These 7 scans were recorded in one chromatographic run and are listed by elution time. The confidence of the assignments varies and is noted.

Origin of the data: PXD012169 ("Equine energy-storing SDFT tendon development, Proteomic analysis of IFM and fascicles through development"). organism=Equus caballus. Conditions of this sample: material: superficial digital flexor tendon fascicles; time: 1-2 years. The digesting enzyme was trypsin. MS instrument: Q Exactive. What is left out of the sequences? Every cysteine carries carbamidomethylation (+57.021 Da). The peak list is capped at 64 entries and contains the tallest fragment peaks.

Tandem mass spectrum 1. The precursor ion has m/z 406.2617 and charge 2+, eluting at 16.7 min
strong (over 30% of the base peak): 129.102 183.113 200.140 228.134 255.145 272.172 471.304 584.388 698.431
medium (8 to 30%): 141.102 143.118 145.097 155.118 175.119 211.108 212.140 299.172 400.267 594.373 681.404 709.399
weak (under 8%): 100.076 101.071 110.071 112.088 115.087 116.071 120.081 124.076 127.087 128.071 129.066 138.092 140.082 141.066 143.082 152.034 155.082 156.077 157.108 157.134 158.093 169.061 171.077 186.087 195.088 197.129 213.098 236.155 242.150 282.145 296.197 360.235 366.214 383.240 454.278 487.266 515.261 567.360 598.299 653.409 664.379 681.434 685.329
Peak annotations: 175.119 is y1; 272.172 is y2; 400.267 is y3; 471.304 is y4; 236.155 is y4 2+; 584.388 is y5; 698.431 is y6; 228.134 is b2; 157.108 is y1-H2O; 158.093 is y1-NH3; 255.145 is y2-NH3; 383.240 is y3-NH3; 454.278 is y4-NH3; 567.360 is y5-NH3; 681.404 is y6-NH3; 211.108 is b2-NH3; 200.140 is a2; 299.172 is internal-NLA; 112.088 is imm R-NH3
Possible sequences:
- INLAKPR	99%

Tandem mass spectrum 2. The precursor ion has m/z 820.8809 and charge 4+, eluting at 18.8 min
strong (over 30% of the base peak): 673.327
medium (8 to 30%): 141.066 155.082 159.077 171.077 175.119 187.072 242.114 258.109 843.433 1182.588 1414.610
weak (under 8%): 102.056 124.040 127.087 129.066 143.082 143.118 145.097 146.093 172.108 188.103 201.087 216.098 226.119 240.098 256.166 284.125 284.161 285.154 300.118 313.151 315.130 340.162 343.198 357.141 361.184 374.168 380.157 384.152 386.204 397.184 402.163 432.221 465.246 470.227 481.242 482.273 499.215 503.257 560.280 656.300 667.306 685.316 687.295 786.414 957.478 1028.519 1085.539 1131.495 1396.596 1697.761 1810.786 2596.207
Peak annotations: 175.119 is y1; 361.184 is y3; 432.221 is y4; 503.257 is y5; 560.280 is y6; 673.327 is y7; 786.414 is y8; 843.433 is y9; 957.478 is y10; 1028.519 is y11; 1085.539 is y12; 1182.588 is y13; 2596.207 is y28; 187.072 is b2; 258.109 is b3; 315.130 is b4; 402.163 is b5; 685.316 is b8; 656.300 is y7-NH3; 240.098 is b3-H2O; 384.152 is b5-H2O; 667.306 is b8-H2O; 159.077 is a2; 374.168 is a5; 127.087 is internal-PG-CO; 129.066 is internal-AG; 143.082 is internal-AA; 155.082 is internal-PG; 171.077 is internal-P[+15.9949]G; 201.087 is internal-EA; 216.098 is internal-AGS; 226.119 is internal-PGA; 242.114 is internal-P[+15.9949]GA; 284.125 is internal-GEP; 284.161 is internal-P[+15.9949]GI; 285.154 is internal-NGL; 300.118 is internal-P[+15.9949]GE; 313.151 is internal-P[+15.9949]GAA; 340.162 is internal-PGAN; 386.204 is internal-AKGE; 397.184 is internal-PGANG; 499.215 is internal-P[+15.9949]GAAGE; 102.056 is imm E
Possible sequences:
- GEAGSP[+15.9949]GIP[+15.9949]GAKGEDGKDGSP[+15.9949]GEPGANGLP[+15.9949]GAAGER	35%

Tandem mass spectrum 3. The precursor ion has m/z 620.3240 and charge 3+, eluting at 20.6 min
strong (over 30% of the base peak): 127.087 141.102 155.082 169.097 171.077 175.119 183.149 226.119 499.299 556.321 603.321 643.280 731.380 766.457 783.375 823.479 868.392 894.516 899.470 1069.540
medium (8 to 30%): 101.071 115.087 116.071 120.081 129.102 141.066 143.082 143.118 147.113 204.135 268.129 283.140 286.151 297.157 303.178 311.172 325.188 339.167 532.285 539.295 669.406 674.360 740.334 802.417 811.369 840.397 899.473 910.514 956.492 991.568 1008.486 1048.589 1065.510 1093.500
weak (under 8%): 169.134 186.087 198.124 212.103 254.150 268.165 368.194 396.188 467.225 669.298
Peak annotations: 175.119 is y1; 303.178 is y3; 499.299 is y5; 556.321 is y6; 669.406 is y7; 766.457 is y8; 823.479 is y9; 894.516 is y10; 991.568 is y11; 1048.589 is y12; 643.280 is b7; 740.334 is b8; 811.369 is b9; 868.392 is b10; 1093.500 is b13; 286.151 is y3-NH3; 539.295 is y6-NH3; 783.375 is a9; 840.397 is a10; 1065.510 is a13; 226.119 is internal-AGP; 254.150 is internal-GPV; 268.165 is internal-GPI; 283.140 is internal-GPAG; 297.157 is internal-AGPA; 311.172 is internal-GPVG; 325.188 is internal-GPIG
Possible sequences:
- GDRGEAGPAGPAGPIGPVGAR	99%

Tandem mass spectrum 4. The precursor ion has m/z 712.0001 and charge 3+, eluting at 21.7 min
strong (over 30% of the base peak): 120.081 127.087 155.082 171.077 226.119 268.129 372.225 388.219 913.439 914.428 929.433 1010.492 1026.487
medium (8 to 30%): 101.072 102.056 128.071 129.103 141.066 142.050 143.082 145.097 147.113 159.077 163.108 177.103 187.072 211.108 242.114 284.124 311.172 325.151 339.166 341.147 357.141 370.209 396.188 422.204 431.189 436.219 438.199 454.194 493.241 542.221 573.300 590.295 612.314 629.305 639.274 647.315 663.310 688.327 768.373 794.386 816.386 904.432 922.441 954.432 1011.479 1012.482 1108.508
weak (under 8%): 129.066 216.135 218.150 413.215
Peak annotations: 147.113 is y1; 218.150 is y2; 388.219 is y4; 573.300 is y6; 688.327 is y7; 816.386 is y9; 929.433 is y10; 1026.487 is y11; 187.072 is b2; 284.124 is b3; 341.147 is b4; 438.199 is b5; 1108.508 is b13; 129.103 is y1-H2O; 370.209 is y4-H2O; 159.077 is a2; 226.119 is internal-GPA; 242.114 is internal-P[+15.9949]GA; 268.129 is internal-GPP[+15.9949]; 325.151 is internal-GPP[+15.9949]G; 339.166 is internal-P[+15.9949]GPA; 357.141 is internal-P[+15.9949]GAD; 396.188 is internal-P[+15.9949]GPAG; 422.204 is internal-PGPP[+15.9949]G; 436.219 is internal-PP[+15.9949]GPA; 454.194 is internal-PP[+15.9949]GAD; 493.241 is internal-PP[+15.9949]GPAG; 542.221 is internal-P[+15.9949]GADGQ; 101.072 is imm Q; 102.056 is imm E; 120.081 is imm F
Possible sequences:
- GEPGPP[+15.9949]GPAGFAGPP[+15.9949]GADGQP[+15.9949]GAK	50%
- GEP[+15.9949]GPPGPAGFAGPP[+15.9949]GADGQP[+15.9949]GAK	10%
Positional isomers that this scan does not fully resolve.

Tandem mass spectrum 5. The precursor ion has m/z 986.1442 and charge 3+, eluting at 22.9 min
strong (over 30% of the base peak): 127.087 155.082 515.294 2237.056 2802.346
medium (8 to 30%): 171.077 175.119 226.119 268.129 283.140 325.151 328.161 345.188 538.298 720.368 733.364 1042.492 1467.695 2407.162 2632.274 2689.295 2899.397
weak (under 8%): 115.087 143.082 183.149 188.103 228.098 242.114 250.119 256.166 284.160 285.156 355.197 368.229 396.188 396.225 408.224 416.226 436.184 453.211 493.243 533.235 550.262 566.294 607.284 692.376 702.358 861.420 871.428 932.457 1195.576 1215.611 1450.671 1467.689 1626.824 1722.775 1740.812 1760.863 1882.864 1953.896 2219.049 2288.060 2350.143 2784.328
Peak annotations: 175.119 is y1; 345.188 is y3; 515.294 is y5; 871.428 is y9; 493.243 is y10 2+; 1042.492 is y11; 1467.695 is y15; 1882.864 is y20; 1953.896 is y21; 2237.056 is y24; 2350.143 is y25; 2407.162 is y26; 2632.274 is y28; 2689.295 is y29; 2802.346 is y30; 2899.397 is y31; 155.082 is b2; 268.129 is b3; 325.151 is b4; 550.262 is b6; 607.284 is b7; 720.368 is b8; 328.161 is y3-NH3; 1450.671 is y15-NH3; 2219.049 is y24-H2O; 1195.576 is y26-NH3 2+; 2784.328 is y30-H2O; 250.119 is b3-H2O; 533.235 is b6-NH3; 702.358 is b8-H2O; 1215.611 is b14-NH3; 127.087 is a2; 692.376 is a8; 143.082 is internal-P[+15.9949]G-CO; 171.077 is internal-P[+15.9949]G; 226.119 is internal-PQ; 242.114 is internal-PGS; 283.140 is internal-GPQ; 284.160 is internal-GLP[+15.9949]; 355.197 is internal-P[+15.9949]GLA; 396.188 is internal-P[+15.9949]GPQ; 396.225 is internal-PQGL; 453.211 is internal-P[+15.9949]GPQG; 566.294 is internal-P[+15.9949]GPQGL
Possible sequences:
- GPP[+15.9949]GPQGLP[+15.9949]GLAGTAGEPGRDGNPGSDGLP[+15.9949]GR	65%
- GP[+15.9949]PGPQGLP[+15.9949]GLAGTAGEPGRDGNPGSDGLP[+15.9949]GR	5%
Positional isomers that this scan does not fully resolve.

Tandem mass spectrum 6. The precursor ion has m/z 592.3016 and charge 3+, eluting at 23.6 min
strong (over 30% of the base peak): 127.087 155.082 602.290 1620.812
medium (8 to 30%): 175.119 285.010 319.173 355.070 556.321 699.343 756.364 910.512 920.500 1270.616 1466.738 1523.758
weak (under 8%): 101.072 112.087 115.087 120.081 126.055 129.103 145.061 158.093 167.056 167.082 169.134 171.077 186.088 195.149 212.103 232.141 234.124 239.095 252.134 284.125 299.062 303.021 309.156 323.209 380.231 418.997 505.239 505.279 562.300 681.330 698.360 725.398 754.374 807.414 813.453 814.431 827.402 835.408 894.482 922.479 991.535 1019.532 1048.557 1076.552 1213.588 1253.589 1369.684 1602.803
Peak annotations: no assignments
Possible sequences: no confident match

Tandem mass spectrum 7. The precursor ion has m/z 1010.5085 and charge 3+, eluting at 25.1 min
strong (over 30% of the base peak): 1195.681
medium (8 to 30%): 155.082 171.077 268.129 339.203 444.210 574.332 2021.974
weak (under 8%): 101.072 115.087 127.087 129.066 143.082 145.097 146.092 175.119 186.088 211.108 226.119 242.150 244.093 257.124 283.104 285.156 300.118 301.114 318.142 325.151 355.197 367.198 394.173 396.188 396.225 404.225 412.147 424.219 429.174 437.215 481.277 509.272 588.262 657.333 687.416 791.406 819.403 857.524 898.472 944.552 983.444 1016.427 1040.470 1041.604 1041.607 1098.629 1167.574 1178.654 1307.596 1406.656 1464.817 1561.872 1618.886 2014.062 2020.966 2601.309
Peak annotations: 175.119 is y1; 404.225 is y4; 574.332 is y6; 687.416 is y7; 857.524 is y9; 944.552 is y10; 1041.604 is y11; 1098.629 is y12; 1195.681 is y13; 1464.817 is y16; 1561.872 is y17; 1618.886 is y18; 2601.309 is y28; 244.093 is b3; 301.114 is b4; 429.174 is b5; 1178.654 is y13-NH3; 283.104 is b4-H2O; 412.147 is b5-NH3; 127.087 is internal-GP-CO; 129.066 is internal-AG; 143.082 is internal-P[+15.9949]G-CO; 155.082 is internal-GP; 171.077 is internal-P[+15.9949]G; 186.088 is internal-GQ; 211.108 is internal-PP[+15.9949]; 257.124 is internal-AGQ; 268.129 is internal-GPP[+15.9949]; 300.118 is internal-P[+15.9949]GE; 325.151 is internal-GPP[+15.9949]G; 355.197 is internal-PSGL; 367.198 is internal-PP[+15.9949]GV; 396.188 is internal-P[+15.9949]QGP; 424.219 is internal-P[+15.9949]GVPG; 509.272 is internal-PGPSGL; 101.072 is imm Q
Possible sequences:
- GDAGQP[+15.9949]GEKGSP[+15.9949]GP[+15.9949]QGPP[+15.9949]GVPGPSGLIGITGAR	35%